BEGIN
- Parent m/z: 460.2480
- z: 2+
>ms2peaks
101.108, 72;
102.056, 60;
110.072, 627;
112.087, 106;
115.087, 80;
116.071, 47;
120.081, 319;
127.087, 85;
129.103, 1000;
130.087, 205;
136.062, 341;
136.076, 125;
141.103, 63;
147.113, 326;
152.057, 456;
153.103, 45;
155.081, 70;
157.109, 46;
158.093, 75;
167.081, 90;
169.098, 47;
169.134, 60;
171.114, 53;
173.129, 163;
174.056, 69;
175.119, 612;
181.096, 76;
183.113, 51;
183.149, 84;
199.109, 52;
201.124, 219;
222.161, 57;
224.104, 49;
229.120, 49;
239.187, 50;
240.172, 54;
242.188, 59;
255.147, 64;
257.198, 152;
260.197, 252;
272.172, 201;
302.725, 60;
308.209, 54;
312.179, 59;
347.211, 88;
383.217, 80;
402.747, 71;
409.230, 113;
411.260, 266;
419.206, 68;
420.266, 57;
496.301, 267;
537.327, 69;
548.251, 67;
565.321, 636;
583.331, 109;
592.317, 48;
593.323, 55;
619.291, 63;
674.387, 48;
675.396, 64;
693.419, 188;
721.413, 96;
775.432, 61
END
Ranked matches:
  KKS(ph)LAHR - very high, 99%
Modifications: phosphorylation on S3 | Theoretical neutral mass: 918.4801 Da | Share of listed intensity explained: 36% | Species: Neurospora crassa | Observed mass: 918.481 Da | Residues whose order the peaks leave open: none
Peak annotations: 101.108 a1, 110.072 immonium H, 112.087 immonium R-17, 157.109 y1-18, 158.093 y1-17, 175.119 y1, 239.187 b2-18, 240.172 b2-17, 257.198 b2, 312.179 y2, 347.211 y6-98^2, 383.217 y3, 411.260 p-98^2, 496.301 y4, 565.321 y5-98, 693.419 y6-98

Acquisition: Organism(s): Neurospora crassa. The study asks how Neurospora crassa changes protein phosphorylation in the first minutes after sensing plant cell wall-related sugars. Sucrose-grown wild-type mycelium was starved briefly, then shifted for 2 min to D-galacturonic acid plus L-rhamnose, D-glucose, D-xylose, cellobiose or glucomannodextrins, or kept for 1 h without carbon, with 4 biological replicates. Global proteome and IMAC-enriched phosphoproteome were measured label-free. The sample: strain: FGSC 2489; genotype: wild type; medium: Vogel's salts, pre-grown on 2% sucrose; treatment: glucomannodextrins; dose: 2 mM; time: 2 minute; extract: IMAC phosphopeptide enrichment. Enzymatic digestion was performed using trypsin. Note that the instrument was Q Exactive.